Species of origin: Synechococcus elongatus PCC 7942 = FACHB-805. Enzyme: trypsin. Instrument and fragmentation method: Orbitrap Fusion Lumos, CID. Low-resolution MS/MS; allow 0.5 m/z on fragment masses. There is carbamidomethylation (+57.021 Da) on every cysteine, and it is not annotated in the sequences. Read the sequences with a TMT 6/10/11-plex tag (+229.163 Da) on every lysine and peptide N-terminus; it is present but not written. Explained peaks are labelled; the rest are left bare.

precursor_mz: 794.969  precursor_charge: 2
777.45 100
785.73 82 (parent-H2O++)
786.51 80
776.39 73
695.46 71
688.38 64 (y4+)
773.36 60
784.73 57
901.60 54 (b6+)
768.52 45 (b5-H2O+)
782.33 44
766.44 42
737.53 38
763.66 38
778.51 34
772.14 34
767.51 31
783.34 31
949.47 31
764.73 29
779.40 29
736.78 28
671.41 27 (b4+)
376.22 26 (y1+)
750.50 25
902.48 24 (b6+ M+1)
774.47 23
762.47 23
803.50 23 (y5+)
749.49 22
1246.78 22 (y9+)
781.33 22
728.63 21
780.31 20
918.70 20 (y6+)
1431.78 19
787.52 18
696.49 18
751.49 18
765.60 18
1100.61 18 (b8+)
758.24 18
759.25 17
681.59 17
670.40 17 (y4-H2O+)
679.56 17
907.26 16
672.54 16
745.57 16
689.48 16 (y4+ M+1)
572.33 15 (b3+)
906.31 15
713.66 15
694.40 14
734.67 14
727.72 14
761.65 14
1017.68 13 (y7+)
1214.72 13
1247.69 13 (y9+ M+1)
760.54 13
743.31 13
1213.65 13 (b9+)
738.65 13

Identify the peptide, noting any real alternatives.
LTQVDDQAIK
Confidence in the match: 0.99

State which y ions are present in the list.
y1, y4, y5, y6, y7 and y9.

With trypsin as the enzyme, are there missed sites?
No missed cleavages.